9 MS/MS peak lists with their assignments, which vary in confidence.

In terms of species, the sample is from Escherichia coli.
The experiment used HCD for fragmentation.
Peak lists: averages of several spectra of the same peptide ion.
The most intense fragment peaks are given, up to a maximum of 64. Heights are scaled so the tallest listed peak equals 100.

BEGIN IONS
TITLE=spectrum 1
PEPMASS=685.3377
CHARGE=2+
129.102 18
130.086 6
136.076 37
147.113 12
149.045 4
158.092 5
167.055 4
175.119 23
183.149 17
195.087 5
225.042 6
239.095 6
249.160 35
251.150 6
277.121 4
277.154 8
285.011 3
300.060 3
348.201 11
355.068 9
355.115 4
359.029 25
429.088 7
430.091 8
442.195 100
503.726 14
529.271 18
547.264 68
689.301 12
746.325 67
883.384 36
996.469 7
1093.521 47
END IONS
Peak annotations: 175.119: y(1)+ +R, 529.271: y(5)+, 689.301: y(6)+ +C[Carbamidomethyl], 746.325: y(7)+ +G, 883.384: y(8)+ +H, 442.195: y(8)++, 996.469: y(9)+ +L, 1093.521: y(10)+ +P, 547.264: y(10)++, 277.154: b(2)+ +YI, 158.092: y(1)-NH3+, 249.160: a(2)+, 195.087: int. HG, 251.150: int. LH, 348.201: int. PLH, 355.115: int. HGC[Carbamidomethyl], 136.076: Y immonium
Peptide: YIPLHGC[Carbamidomethyl]PAGER
Confidence: confident

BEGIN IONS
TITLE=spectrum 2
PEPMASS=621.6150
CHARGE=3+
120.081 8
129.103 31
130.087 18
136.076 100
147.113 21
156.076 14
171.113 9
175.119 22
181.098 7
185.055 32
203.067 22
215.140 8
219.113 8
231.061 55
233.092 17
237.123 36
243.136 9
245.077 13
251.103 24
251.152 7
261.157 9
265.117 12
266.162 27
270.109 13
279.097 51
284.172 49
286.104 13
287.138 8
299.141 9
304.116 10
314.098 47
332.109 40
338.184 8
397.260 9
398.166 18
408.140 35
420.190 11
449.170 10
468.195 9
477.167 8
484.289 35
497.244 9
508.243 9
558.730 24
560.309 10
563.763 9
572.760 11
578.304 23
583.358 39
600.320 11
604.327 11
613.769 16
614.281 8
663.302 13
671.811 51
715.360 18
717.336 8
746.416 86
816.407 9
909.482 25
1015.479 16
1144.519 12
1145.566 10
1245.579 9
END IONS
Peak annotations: 175.119: y(1)+ +R, 578.304: y(5)+, 715.360: y(6)+ +H, 1015.479: y(9)+ +GNE, 508.243: y(9)++, 1144.519: y(10)+ +E, 572.760: y(10)++, 671.811: y(12)++ +PT, 279.097: b(2)+ +YD, 408.140: b(3)+ +E, 563.763: y(10)-H2O++, 614.281: y(11)-H2O++, 663.302: y(12)-NH3++, 251.103: a(2)+, 120.081: F immonium, 136.076: Y immonium
Peptide: YDELPTEGNEHGQAFR
Confidence: confident

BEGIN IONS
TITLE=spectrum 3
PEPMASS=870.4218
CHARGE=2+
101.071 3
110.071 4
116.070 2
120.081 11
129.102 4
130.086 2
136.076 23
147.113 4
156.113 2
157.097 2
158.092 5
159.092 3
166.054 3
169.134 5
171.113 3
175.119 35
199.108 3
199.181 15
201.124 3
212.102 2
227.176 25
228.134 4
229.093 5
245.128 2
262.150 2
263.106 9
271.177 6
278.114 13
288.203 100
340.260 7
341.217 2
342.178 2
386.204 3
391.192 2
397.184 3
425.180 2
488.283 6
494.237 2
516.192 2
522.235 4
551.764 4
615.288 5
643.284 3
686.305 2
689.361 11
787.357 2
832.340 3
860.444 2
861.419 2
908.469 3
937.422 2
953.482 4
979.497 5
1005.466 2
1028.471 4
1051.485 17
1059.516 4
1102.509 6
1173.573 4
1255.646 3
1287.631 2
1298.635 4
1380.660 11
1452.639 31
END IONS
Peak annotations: 175.119: y(1)+ +R, 288.203: y(2)+ +I, 689.361: y(6)+, 278.114: b(3)+ +GGY, 425.180: b(4)+ +F, 522.235: b(5)+ +P, 1051.485: b(10)+, 1452.639: b(14)+, 158.092: y(1)-NH3+, 271.177: y(2)-NH3+, 386.204: y(3)-NH3+, 1005.466: y(9)-NH3+, 1102.509: y(10)-NH3+, 551.764: y(10)-NH3++, 1298.635: y(12)-NH3+, 397.184: a(4)+, 494.237: a(5)+, 861.419: parent-H2O++, 245.128: int. FP, 101.071: Q immonium, 120.081: F immonium, 136.076: Y immonium
Peptide: GGYFPVPPVDSAQDIR, carrying a sodium ion in place of a proton (+21.982 Da) at an undetermined site
Confidence: probable

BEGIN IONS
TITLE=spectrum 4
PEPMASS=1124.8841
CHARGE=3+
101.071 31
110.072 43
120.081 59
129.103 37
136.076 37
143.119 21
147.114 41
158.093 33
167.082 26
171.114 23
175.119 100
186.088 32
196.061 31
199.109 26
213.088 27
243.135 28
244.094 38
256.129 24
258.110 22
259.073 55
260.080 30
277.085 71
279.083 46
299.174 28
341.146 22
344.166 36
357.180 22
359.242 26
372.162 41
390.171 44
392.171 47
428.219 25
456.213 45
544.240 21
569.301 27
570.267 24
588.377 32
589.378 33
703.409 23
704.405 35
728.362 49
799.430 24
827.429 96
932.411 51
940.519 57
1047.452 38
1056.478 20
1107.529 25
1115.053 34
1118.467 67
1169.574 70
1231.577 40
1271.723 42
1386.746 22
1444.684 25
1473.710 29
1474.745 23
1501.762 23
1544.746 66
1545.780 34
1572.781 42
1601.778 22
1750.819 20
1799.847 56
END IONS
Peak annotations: 175.119: y(1)+ +R, 359.242: y(3)+ +AI, 1474.745: y(12)+, 1545.780: y(13)+ +A, 544.240: b(4)+, 728.362: b(6)+ +LA, 827.429: b(7)+ +V, 940.519: b(8)+ +I, 1169.574: b(10)+ +ND, 1444.684: b(12)+ +QF, 1501.762: b(13)+ +G, 1572.781: b(14)+ +A, 158.093: y(1)-NH3+, 799.430: a(7)+, 256.129: int. PTG, 258.110: int. GAE, 456.213: int. PTGAE, 569.301: int. PTGAEL, 101.071: Q immonium, 110.072: H immonium, 120.081: F immonium
Peptide: EREELAVINDQFGAPTGAELLADC[Hex]TAHAIR
Confidence: probable

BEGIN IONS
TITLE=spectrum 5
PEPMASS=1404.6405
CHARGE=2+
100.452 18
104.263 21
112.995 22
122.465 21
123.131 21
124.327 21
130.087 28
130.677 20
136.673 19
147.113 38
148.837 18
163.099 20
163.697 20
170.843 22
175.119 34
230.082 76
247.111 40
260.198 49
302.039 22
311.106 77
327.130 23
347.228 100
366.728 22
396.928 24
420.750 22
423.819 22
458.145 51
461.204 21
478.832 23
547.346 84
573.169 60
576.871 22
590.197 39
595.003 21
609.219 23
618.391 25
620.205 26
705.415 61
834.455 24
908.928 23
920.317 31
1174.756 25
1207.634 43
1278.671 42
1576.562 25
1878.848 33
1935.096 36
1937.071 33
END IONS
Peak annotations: 147.113: y(1)+ +K, 260.198: y(2)+ +L, 347.228: y(3)+ +S, 547.346: y(5)+ +SI, 618.391: y(6)+ +A, 705.415: y(7)+ +S, 834.455: y(8)+ +E, 1207.634: y(11)+ +ELM, 1278.671: y(12)+ +A, 311.106: b(2)+ +YM[Oxidation], 458.145: b(3)+ +M[Oxidation], 573.169: b(4)+ +D, 130.087: y(1)-NH3+, 247.111: b(2)-CH4SO+, 461.204: int. LMES
Peptide: YM[Oxidation]M[Oxidation]DQNNIGSGSTVAELMESASISLK
Confidence: probable

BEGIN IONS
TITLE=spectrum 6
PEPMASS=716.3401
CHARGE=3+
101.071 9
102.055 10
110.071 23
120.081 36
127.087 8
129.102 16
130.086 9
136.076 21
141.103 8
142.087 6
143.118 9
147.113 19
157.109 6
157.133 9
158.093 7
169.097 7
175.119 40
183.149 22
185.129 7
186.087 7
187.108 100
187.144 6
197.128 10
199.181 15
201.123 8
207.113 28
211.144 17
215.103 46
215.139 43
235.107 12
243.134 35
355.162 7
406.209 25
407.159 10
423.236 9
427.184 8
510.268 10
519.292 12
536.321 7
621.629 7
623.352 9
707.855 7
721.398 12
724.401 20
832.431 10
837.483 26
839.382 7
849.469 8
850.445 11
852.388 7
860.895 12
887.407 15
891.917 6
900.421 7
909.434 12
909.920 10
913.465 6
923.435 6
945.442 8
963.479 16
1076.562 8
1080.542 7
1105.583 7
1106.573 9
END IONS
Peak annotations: 175.119: y(1)+ +R, 423.236: y(3)+ +FT, 536.321: y(4)+ +L, 721.398: y(6)+ +GQ, 850.445: y(7)+ +E, 1080.542: y(9)+ +TE, 215.103: b(2)+ +DV, 157.109: y(1)-H2O+, 158.093: y(1)-NH3+, 406.209: y(3)-NH3+, 519.292: y(4)-NH3+, 832.431: y(7)-H2O+, 187.108: a(2)+, 101.071: Q immonium, 102.055: E immonium, 120.081: F immonium, 136.076: Y immonium
Peptide: DVAPGEAIYITEEGQLFTR plus a potassium ion in place of a proton (+37.956 Da), site not determined
Confidence: probable

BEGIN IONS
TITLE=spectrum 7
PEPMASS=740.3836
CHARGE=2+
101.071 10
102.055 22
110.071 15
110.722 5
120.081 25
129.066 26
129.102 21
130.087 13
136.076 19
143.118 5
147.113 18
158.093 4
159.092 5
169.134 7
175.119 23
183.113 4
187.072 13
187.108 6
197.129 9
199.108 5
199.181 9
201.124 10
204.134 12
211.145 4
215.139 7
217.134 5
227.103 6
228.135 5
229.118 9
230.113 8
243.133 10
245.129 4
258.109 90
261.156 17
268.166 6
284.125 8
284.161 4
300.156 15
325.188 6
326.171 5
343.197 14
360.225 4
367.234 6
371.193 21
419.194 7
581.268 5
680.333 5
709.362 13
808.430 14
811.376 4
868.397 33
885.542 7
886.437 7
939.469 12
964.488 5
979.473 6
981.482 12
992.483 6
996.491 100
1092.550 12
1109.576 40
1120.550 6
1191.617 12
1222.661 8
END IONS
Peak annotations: 709.362: y(7)+, 808.430: y(8)+ +V, 939.469: y(9)+ +M, 996.491: y(10)+ +G, 1109.576: y(11)+ +I, 1222.661: y(12)+ +L, 129.066: b(2)+ +AG, 258.109: b(3)+ +E, 371.193: b(4)+ +L, 979.473: y(10)-NH3+, 1092.550: y(11)-NH3+, 101.071: a(2)+, 230.113: a(3)+, 343.197: a(4)+, 187.072: int. GE, 215.139: int. EL-CO, 228.135: int. QV, 243.133: int. EL, 300.156: int. GEL, 102.055: E immonium
Peptide: AGELIGMVAQQVGGK and a sodium ion in place of a proton (+21.982 Da), position not fixed by the fragments
Confidence: confident

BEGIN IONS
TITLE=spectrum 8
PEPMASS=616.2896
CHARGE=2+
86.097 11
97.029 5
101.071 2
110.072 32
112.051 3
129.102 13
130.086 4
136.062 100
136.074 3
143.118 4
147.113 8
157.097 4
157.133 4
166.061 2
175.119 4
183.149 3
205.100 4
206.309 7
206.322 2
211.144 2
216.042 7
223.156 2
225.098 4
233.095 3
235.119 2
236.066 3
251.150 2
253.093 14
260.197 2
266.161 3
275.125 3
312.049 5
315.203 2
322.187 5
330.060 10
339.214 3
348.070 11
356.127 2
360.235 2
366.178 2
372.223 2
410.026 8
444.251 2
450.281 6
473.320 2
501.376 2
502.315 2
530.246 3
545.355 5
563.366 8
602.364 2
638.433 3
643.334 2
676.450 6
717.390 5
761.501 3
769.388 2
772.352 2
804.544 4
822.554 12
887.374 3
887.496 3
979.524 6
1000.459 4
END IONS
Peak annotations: 147.113: y(1)+ +K, 360.235: y(3)+ +GR, 473.320: y(4)+ +I, 602.364: y(5)+ +E, 717.390: y(6)+ +D, 887.496: y(8)+ +GI, 444.251: y(8)++, 129.102: y(1)-H2O+, 130.086: y(1)-NH3+, 86.097: L/I immonium, 136.074: Y immonium
Peptide: YT[Phospho]GIDEIGRK
Confidence: likely
Lower-ranked matches: Y[Phospho]TGIDEIGRK (unlikely)
These differ only in where the modification sits.

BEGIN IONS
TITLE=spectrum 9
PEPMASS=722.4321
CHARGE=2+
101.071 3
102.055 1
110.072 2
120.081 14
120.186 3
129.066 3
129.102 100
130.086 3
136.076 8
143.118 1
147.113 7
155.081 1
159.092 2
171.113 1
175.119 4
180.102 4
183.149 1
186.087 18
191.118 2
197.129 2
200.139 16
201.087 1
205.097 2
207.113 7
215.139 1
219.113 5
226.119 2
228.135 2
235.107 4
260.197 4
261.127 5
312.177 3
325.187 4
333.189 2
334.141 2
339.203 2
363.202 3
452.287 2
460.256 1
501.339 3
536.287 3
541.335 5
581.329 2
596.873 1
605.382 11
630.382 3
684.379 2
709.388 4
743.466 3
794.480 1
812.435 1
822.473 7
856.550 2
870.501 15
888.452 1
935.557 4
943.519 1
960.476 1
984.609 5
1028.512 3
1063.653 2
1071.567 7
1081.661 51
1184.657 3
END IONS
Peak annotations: 147.113: y(1)+ +K, 260.197: y(2)+ +L, 501.339: y(4)+ +QL, 630.382: y(5)+ +E, 743.466: y(6)+ +L, 856.550: y(7)+ +L, 984.609: y(9)+ +GA, 1081.661: y(10)+ +P, 541.335: y(10)++, 605.382: y(11)++ +K, 235.107: b(2)+ +YA, 363.202: b(3)+ +K, 460.256: b(4)+ +P, 943.519: b(9)+, 1184.657: b(11)+ +QL, 129.102: y(1)-H2O+, 130.086: y(1)-NH3+, 1063.653: y(10)-H2O+, 596.873: y(11)-NH3++, 207.113: a(2)+, 226.119: int. PGA, 339.203: int. PGAL, 452.287: int. PGALL, 581.329: int. PGALLE, 101.071: Q immonium, 102.055: E immonium, 136.076: Y immonium
Peptide: YAKPGALLEQLLK
Confidence: confident